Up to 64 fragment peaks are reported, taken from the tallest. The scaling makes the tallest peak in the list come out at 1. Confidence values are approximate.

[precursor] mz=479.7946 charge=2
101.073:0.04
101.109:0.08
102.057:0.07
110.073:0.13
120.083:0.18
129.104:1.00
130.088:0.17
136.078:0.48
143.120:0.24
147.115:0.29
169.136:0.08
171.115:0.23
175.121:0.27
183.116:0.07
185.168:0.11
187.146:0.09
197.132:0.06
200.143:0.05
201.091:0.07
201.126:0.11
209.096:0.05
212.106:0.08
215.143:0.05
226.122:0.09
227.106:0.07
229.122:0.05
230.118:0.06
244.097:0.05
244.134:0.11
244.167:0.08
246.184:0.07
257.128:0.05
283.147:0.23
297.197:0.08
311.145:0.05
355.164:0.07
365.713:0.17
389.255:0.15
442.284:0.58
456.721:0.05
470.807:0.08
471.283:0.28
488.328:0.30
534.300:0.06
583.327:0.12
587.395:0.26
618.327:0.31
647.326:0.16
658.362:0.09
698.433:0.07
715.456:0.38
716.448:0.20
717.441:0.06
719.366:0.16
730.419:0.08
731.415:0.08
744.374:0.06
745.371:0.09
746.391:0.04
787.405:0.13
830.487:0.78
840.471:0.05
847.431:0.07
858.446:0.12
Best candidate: KDQVVTLR
Probability: 99%
Close rivals: none close
PTMs: none; Chemical formula: C41H75N13O13; Mass error: +14.5 ppm; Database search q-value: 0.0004; Precursor neutral mass: 957.575 Da
Fragment ions: {"101.073": "imm(Q)", "101.109": "a1", "175.121": "y1", "226.122": "b2-H2O", "227.106": "b2-NH3", "244.134": "b2", "355.164": "b3-NH3", "389.255": "y3", "471.283": "p-NH3^2+", "488.328": "y4", "587.395": "y5", "698.433": "y6-NH3", "715.456": "y6", "830.487": "y7"}

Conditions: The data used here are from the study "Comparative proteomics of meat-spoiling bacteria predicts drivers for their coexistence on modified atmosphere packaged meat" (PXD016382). Conditions of this sample: material: bacterial cells; medium: meat simulation medium; time: exponential growth phase. Proteins were subjected to digestion with trypsin. Instrument = Q Exactive HF-X; fragmentation = HCD.